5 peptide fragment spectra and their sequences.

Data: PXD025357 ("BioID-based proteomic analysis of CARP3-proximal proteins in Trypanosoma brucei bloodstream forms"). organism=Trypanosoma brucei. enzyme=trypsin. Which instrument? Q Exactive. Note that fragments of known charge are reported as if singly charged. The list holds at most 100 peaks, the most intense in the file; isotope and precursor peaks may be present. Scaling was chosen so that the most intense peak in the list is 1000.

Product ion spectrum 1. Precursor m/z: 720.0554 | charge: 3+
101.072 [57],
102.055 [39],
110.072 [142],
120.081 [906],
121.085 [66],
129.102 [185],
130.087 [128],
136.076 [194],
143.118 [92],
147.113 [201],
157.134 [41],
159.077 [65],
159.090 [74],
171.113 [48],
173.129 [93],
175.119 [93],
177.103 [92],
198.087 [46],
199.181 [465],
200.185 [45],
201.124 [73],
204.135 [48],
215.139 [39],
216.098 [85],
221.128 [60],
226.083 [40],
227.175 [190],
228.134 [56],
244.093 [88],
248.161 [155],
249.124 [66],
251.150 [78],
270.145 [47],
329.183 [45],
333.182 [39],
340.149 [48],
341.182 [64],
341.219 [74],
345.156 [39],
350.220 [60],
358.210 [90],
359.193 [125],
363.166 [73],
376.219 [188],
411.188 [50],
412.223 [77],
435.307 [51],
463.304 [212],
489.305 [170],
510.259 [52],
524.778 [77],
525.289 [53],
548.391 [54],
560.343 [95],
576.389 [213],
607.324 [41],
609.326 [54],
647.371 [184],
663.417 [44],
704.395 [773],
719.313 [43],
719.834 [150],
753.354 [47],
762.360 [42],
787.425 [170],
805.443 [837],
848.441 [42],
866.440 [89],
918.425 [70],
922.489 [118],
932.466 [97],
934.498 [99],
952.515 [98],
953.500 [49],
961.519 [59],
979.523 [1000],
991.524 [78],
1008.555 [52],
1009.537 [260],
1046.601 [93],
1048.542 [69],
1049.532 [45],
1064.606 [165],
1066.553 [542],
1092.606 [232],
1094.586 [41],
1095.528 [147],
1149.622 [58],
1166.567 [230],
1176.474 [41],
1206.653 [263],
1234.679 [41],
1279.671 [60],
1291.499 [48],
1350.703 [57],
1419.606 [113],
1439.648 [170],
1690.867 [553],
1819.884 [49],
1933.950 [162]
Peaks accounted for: 147.113: y(1), 248.161: y(2), 376.219: y(3), 489.305: y(4), 560.343: y(5), 647.371: y(6), 704.395: y(7), 805.443: y(8), 952.515: y(9), 1009.537: y(10), 1066.553: y(11), 848.441: y(18)++, 227.175: b(2), 463.304: b(4), 576.389: b(5), 663.417: b(6), 922.489: b(9), 979.523: b(10), 1092.606: b(11), 1149.622: b(12), 1206.653: b(13), 129.102: y(1)-H2O, 130.087: y(1)-NH3, 358.210: y(3)-H2O, 359.193: y(3)-NH3, 787.425: y(8)-H2O, 934.498: y(9)-H2O, 991.524: y(10)-H2O, 1048.542: y(11)-H2O, 1049.532: y(11)-NH3, 524.778: y(11)-H2O++, 961.519: b(10)-H2O, 199.181: a(2), 435.307: a(4), 548.391: a(5), 1064.606: a(11), 143.118: int(GI-CO), 159.077: int(TG), 171.113: int(GI), 173.129: int(IS-CO), 198.087: int(GSA-H2O), 201.124: int(IS), 216.098: int(GSA), 221.128: int(FT-CO), 228.134: int(GIG), 249.124: int(FT), 251.150: int(HI), 329.183: int(GSAI), 350.220: int(LVH), 363.166: int(GGFT), 101.072: Imm-Q, 110.072: Imm-H, 120.081: Imm-F, 121.085: Imm-F M+1, 200.185: a(2) M+1
Top hit: LLVHISGSDGIGGFTGSAIQTK
How sure: confident
Bonds covered: 17 of 21

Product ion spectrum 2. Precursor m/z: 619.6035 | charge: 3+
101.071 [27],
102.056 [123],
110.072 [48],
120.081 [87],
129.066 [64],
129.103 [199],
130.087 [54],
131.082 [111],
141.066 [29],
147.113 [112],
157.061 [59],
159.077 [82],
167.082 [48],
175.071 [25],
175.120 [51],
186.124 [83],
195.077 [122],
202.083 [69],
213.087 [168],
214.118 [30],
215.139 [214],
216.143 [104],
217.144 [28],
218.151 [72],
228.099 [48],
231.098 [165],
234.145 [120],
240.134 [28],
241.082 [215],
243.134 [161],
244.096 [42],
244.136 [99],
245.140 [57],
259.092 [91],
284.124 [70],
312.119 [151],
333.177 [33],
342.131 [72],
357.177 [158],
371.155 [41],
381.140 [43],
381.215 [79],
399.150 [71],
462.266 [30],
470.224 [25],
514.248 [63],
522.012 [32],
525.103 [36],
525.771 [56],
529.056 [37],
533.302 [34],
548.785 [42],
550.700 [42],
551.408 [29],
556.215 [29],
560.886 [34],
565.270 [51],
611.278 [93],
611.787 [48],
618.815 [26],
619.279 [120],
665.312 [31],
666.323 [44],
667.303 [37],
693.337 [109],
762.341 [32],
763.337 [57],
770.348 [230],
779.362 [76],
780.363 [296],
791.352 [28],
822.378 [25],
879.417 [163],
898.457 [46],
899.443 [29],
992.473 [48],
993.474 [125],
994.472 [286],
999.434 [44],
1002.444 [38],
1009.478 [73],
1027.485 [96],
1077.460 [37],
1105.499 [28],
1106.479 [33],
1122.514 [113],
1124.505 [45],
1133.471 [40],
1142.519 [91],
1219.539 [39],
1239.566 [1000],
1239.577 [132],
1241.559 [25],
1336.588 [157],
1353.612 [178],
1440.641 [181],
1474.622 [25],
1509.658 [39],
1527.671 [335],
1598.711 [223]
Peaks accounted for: 147.113: y(1), 234.145: y(2), 381.215: y(3), 770.348: y(6), 1027.485: y(8), 514.248: y(8)++, 1142.519: y(9), 1239.566: y(10), 1353.612: y(11), 1440.641: y(12), 1527.671: y(13), 1598.711: y(14), 259.092: b(2), 129.103: y(1)-H2O, 130.087: y(1)-NH3, 1009.478: y(8)-H2O, 1124.505: y(9)-H2O, 611.278: y(10)-H2O++, 1336.588: y(11)-NH3, 1509.658: y(13)-H2O, 791.352: y(14)-NH3++, 241.082: b(2)-H2O, 312.119: b(3)-H2O, 399.150: b(4)-H2O, 102.056: a(1), 231.098: a(2), 131.082: int(AS-CO), 141.066: int(AS-H2O), 157.061: int(SS-H2O), 159.077: int(AS), 175.071: int(SS), 202.083: int(SN), 213.087: int(PD), 342.131: int(PDE), 470.224: int(PDEK), 101.071: Imm-Q, 120.081: Imm-F
Top hit: EEASSNPDEKTC(cam)QFSK
How sure: confident
Bonds covered: 11 of 15

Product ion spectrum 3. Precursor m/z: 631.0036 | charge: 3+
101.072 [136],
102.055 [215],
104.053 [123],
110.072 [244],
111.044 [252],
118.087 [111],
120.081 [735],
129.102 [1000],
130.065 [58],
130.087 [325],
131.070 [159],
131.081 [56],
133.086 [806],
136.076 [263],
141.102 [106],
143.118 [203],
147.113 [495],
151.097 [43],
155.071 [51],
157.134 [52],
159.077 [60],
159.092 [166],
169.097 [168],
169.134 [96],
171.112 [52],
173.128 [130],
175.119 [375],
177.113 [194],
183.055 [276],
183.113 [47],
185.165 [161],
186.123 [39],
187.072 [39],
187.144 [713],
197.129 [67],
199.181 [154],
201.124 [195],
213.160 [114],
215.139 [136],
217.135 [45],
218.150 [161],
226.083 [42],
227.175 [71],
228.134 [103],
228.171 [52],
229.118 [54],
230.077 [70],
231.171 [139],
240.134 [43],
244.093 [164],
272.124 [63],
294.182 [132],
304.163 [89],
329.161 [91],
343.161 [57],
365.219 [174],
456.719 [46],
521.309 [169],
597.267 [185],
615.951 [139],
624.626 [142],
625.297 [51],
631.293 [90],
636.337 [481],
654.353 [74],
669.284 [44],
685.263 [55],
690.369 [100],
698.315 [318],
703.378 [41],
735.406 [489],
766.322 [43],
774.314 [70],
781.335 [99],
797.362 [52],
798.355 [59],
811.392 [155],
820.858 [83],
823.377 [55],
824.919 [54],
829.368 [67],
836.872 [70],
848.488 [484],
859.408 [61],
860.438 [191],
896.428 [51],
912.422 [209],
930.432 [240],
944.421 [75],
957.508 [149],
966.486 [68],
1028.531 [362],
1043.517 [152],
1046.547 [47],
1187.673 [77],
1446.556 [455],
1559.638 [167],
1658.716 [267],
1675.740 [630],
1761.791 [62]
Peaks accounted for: 147.113: y(1), 294.182: y(2), 365.219: y(3), 183.113: y(3)++, 521.309: y(5), 636.337: y(6), 735.406: y(7), 848.488: y(8), 228.171: b(2), 930.432: b(10), 1043.517: b(11), 129.102: y(1)-H2O, 130.087: y(1)-NH3, 912.422: b(10)-H2O, 456.719: b(10)-H2O++, 228.134: int(GVA), 272.124: int(VDG), 343.161: int(DGVA), 102.055: Imm-E, 104.053: Imm-M, 120.081: Imm-F
Top hit: KVPGGSMGESILVDGVAFK
How sure: confident
Bonds covered: 9 of 18

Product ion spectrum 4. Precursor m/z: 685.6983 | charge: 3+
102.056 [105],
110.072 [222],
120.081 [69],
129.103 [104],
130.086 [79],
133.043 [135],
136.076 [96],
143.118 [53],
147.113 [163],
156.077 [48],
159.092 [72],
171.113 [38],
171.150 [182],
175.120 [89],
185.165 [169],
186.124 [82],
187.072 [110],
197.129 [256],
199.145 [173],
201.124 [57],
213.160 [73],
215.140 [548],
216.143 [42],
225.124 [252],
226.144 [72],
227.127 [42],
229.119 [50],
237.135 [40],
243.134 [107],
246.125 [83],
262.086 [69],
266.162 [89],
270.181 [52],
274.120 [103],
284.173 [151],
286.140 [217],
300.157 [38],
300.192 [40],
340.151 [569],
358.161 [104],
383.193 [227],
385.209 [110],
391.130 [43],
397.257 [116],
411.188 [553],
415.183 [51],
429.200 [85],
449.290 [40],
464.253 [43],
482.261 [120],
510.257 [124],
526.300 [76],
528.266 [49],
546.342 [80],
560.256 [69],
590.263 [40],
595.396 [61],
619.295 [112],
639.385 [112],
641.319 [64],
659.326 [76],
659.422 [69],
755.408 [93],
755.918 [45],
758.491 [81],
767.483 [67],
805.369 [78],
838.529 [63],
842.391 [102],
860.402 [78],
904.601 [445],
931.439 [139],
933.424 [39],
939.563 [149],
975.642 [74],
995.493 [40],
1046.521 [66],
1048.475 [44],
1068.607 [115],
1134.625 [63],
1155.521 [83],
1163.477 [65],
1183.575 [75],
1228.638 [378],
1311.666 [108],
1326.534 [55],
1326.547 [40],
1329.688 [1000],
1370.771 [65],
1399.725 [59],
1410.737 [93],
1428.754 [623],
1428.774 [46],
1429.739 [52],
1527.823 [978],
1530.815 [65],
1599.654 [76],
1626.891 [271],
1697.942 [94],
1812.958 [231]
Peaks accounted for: 147.113: y(1), 284.173: y(2), 397.257: y(3), 526.300: y(4), 639.385: y(5), 767.483: y(6), 939.563: y(8), 1068.607: y(9), 1228.638: y(10), 1329.688: y(11), 1428.754: y(12), 1527.823: y(13), 1626.891: y(14), 1697.942: y(15), 1812.958: y(16), 243.134: b(2), 358.161: b(3), 429.200: b(4), 528.266: b(5), 129.103: y(1)-H2O, 130.086: y(1)-NH3, 266.162: y(2)-H2O, 1311.666: y(11)-H2O, 1410.737: y(12)-H2O, 755.408: y(13)-H2O++, 225.124: b(2)-H2O, 340.151: b(3)-H2O, 411.188: b(4)-H2O, 510.257: b(5)-H2O, 102.056: a(1), 215.140: a(2), 143.118: int(AV-CO), 171.113: int(AV), 171.150: int(VV-CO), 187.072: int(DA), 199.145: int(VV), 201.124: int(VT), 229.119: int(LD), 262.086: int(TC(cam)), 270.181: int(AVV), 286.140: int(DAV), 300.157: int(LDA), 300.192: int(VVT), 385.209: int(DAVV), 391.130: int(TC(cam)E), 110.072: Imm-H, 133.043: Imm-C(cam), 216.143: a(2) M+1
Top hit: ELDAVVVTC(cam)ETAKLELHK
How sure: confident
Bonds covered: 15 of 17

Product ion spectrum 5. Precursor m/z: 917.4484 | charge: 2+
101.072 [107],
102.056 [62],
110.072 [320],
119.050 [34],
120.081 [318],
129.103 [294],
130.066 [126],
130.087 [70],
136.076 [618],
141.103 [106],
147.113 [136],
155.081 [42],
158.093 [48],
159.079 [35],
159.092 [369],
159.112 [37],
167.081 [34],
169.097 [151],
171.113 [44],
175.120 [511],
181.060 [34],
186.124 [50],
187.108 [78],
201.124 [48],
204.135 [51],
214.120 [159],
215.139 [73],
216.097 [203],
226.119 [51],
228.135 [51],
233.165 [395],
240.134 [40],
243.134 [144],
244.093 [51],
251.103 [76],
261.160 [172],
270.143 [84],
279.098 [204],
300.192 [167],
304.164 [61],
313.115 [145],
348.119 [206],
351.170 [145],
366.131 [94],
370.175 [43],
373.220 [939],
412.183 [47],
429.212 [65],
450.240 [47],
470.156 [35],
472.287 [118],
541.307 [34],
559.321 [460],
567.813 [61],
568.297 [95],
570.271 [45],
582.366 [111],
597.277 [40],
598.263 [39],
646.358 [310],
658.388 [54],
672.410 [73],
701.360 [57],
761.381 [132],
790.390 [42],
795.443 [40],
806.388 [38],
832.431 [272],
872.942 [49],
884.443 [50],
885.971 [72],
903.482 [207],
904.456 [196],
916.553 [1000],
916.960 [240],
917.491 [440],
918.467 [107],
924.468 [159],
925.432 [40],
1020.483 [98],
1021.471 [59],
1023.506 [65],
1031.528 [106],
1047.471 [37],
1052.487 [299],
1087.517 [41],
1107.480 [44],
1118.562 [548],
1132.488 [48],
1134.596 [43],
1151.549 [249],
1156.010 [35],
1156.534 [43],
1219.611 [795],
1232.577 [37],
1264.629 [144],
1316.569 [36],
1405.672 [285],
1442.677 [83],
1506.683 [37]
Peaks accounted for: 175.120: y(1), 373.220: y(3), 472.287: y(4), 559.321: y(5), 672.410: y(6), 832.431: y(7), 903.482: y(8), 1031.528: y(9), 1118.562: y(10), 1219.611: y(11), 1405.672: y(12), 214.120: b(3), 429.212: b(5), 158.093: y(1)-NH3, 541.307: y(5)-H2O, 412.183: b(5)-NH3, 597.277: b(6)-H2O, 598.263: b(6)-NH3, 186.124: a(3), 300.192: int(LSV), 101.072: Imm-Q, 159.092: Imm-W
Top hit: GGVNTWTSQAC(cam)LSVPTR
How sure: confident
Bonds covered: 12 of 16